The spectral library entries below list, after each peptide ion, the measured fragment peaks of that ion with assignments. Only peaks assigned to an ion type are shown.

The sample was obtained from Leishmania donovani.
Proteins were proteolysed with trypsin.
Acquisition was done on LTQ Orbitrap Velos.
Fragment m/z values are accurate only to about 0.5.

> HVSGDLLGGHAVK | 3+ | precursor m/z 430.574
147.15 6 y(1)
209.12 5 a(2)
246.19 4 y(2)
454.33 4 y(4)
496.16 16 b(5)
511.28 10 y(5)
568.29 100 y(6)
609.24 63 b(6)
681.43 10 y(7)
Posterior probability: 0.99

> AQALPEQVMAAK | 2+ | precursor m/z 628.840
200.05 24 b(2)
254.04 8 b(3)-NH3
271.10 27 b(3)
356.31 10 a(4)
384.19 13 b(4)
481.39 13 b(5)
519.32 13 y(5)
593.33 17 y(11)^2 or b(6)-NH3
873.43 100 y(8)
986.52 25 y(9)
1057.57 19 y(10)
Posterior probability: 0.99

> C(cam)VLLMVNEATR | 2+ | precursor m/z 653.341
232.05 26 a(2)
259.08 6 y(2)-NH3
260.01 43 b(2)
347.20 6 y(3)
373.14 67 b(3)
467.23 11 y(8)^2
476.29 12 y(4)
486.25 47 b(4)
590.30 46 y(5)
591.20 7 y(5) M+1
617.27 21 b(5)
671.29 7 y(6)-H2O
689.33 69 y(6)
716.40 24 b(6)
820.41 100 y(7)
931.43 6 a(8)
933.42 53 y(8)
934.50 6 y(8) M+1
1028.51 6 y(9)-H2O
1030.61 36 b(9)
1046.47 57 y(9)
1114.57 9 b(10)-NH3
Posterior probability: 0.99

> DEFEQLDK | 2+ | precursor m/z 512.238
147.10 2 y(1)
217.02 23 a(2)
245.06 40 b(2)
262.15 10 y(2)
375.14 8 y(3)
392.10 8 b(3)
485.24 17 y(4)-H2O
521.22 3 b(4)
614.23 3 y(5)-H2O
632.28 31 y(5)
649.27 4 b(5)
744.37 4 b(6)-H2O
761.33 3 y(6)-H2O
779.35 100 y(6)
877.34 3 b(7)
Posterior probability: 0.99

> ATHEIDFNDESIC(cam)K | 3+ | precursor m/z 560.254
307.22 35 y(2)
411.23 9 a(4)
420.23 28 y(3)
439.43 12 b(4)
507.18 100 y(4)
564.27 7 y(9)^2
618.34 10 y(5)-H2O
636.28 71 y(5)
649.20 10 b(6)-H2O
667.20 30 b(6)
733.37 8 y(6)-H2O
751.36 75 y(6)
814.39 27 b(7)
847.40 18 y(7)-H2O
865.22 16 y(7)
928.47 11 b(8)
1012.34 4 y(8)
1043.37 13 b(9)
1241.59 10 b(11)-H2O
Posterior probability: 0.99

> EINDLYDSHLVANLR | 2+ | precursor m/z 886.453
288.18 13 y(2)
384.25 15 y(3)-H2O
402.23 14 y(3)
454.24 26 b(4)-H2O
455.32 72 y(4)-H2O or y(8)^2
472.17 20 b(4)
473.35 74 y(4)
568.40 23 b(5)-NH3
572.36 100 y(5)
685.47 32 y(6)
731.47 14 b(6)-NH3
822.53 38 y(7)
909.52 85 y(8)
1024.70 82 y(9)
1182.54 22 b(10)-H2O
1187.71 69 y(10)
1200.73 46 b(10)
1281.65 22 b(11)-H2O
1299.71 54 b(11)
1529.88 15 y(13)
Posterior probability: 0.90